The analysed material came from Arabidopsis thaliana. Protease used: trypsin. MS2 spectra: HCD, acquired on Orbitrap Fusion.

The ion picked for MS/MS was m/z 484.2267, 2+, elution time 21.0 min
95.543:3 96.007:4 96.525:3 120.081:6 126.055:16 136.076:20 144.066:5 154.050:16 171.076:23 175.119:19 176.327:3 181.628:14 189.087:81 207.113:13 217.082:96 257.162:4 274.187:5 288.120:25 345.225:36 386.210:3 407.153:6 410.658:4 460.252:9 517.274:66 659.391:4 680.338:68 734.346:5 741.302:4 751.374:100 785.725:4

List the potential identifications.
{"SEAYGDAVR": 0.99}

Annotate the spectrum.
- 136.076: imm Y
- 175.119: y1
- 189.087: a2
- 217.082: b2
- 257.162: y2-NH3
- 274.187: y2
- 288.120: b3
- 345.225: y3
- 407.153: internal AYGD
- 460.252: y4
- 517.274: y5
- 680.338: y6
- 734.346: y7-NH3
- 751.374: y7

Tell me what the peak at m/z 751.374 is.
m/z 751.374 is y7: the last 7 residues (AYGDAVR), charge 1+.

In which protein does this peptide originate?
Vacuolar protein sorting-associated protein 51 homolog (VPS51, Q0WQ75), residues 173 to 181; the same sequence is also encoded elsewhere (other genes: 3).

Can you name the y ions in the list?
y1, y2, y3, y4, y5, y6 and y7.

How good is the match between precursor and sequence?
Against the calculated m/z of 484.2276, the error is -1.9 ppm.